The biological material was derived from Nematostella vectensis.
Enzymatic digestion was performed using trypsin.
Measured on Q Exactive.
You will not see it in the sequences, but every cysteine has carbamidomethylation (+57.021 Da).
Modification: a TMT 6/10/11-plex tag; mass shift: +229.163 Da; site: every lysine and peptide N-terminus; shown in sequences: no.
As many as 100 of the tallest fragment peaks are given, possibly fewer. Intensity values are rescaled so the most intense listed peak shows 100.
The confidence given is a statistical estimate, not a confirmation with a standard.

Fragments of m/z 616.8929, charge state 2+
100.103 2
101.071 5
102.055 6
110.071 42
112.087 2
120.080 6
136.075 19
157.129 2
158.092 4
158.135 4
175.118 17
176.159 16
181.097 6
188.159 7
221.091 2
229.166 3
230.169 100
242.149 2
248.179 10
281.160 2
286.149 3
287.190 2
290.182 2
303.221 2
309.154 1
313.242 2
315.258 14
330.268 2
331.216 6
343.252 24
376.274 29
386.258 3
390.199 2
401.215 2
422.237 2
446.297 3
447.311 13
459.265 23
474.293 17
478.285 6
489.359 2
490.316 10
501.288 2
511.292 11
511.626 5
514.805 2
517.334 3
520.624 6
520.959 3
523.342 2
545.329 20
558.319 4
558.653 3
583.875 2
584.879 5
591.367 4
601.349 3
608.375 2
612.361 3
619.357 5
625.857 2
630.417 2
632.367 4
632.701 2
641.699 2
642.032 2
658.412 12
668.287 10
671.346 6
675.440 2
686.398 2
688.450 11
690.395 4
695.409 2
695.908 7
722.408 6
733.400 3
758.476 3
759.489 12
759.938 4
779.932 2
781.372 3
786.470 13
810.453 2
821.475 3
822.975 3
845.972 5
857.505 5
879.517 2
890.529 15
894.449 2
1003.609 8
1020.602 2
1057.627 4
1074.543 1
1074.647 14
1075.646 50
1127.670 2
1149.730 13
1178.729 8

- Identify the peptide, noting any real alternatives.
  LMALQAK (confidence 98%)

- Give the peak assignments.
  {"101.071": "immonium Q", "230.169": "tag ion", "315.258": "a1", "343.252": "b1", "376.274": "y1", "446.297": "a2", "447.311": "y2", "474.293": "b2", "517.334": "a3", "545.329": "b3", "608.375": "precursor-NH3²⁺", "630.417": "a4", "658.412": "b4", "688.450": "y4", "758.476": "a5", "759.489": "y5", "786.470": "b5", "857.505": "b6", "890.529": "y6"}

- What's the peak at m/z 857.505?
  That peak, m/z 857.505, is b6: the first 6 residues (LMALQA), charge 1+.